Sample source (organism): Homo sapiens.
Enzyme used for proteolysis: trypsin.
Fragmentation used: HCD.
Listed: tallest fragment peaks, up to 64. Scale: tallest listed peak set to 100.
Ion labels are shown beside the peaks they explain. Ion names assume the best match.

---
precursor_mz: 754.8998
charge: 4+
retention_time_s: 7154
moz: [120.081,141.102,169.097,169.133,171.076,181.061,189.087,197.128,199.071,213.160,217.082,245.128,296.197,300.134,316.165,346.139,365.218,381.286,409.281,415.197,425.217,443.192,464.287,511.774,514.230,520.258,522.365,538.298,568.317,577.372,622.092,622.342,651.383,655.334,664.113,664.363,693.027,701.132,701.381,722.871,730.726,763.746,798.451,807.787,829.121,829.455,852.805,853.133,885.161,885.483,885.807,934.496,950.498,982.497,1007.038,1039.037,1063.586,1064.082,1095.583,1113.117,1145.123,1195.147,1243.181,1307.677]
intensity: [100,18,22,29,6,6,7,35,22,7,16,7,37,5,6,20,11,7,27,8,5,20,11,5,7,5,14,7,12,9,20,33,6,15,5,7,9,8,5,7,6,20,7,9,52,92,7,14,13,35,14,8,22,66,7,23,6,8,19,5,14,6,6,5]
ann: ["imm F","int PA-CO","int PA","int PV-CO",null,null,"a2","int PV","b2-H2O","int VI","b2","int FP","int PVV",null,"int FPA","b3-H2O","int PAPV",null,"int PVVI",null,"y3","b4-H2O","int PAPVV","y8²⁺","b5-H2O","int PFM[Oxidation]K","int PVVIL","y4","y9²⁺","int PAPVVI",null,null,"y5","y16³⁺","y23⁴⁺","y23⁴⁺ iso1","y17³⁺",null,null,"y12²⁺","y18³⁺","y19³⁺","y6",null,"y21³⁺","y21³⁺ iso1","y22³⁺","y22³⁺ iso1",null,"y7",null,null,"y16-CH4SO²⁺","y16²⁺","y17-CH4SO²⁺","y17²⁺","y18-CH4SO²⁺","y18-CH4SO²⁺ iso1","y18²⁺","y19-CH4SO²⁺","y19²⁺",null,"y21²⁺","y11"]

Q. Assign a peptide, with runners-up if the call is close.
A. ESFPAPVVILPFM[Oxidation]KHGDLHSFLLYSR, very strong, 99%